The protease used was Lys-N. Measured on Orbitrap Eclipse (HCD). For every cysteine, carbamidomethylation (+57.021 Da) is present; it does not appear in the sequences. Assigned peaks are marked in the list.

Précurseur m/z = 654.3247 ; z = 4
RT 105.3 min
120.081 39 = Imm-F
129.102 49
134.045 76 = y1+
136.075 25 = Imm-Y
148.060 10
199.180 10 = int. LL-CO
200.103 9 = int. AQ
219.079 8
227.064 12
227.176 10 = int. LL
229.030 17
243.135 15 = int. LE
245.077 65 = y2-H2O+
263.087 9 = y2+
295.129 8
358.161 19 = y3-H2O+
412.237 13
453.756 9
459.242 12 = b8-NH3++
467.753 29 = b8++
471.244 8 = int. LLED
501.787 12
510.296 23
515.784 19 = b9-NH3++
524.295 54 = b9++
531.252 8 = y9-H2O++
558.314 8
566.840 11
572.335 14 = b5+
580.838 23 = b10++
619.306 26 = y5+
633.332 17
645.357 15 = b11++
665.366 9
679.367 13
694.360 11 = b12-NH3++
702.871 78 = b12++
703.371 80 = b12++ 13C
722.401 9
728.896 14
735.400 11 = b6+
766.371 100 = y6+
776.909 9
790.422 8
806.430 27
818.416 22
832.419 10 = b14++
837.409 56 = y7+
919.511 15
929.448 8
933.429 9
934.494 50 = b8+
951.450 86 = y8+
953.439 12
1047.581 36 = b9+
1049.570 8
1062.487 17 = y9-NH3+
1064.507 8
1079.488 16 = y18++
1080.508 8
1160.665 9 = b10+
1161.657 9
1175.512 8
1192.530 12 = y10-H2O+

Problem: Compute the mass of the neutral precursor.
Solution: M = (m/z − 1.00728) × 4 = 2613.270 Da.

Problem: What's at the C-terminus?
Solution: The residue is aspartate (D).

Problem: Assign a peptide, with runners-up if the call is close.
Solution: KIKSDYAQLLEDMQNAFRSLED
Posterior probability: 99%
Other possibilities: none

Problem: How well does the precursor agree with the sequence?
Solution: The calculated m/z equals 654.3259; accordingly, the error equals -1.8 ppm.

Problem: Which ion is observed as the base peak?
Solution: m/z 766.371 is labelled y6+, which refers to the last 6 residues (FRSLED), charge 1+.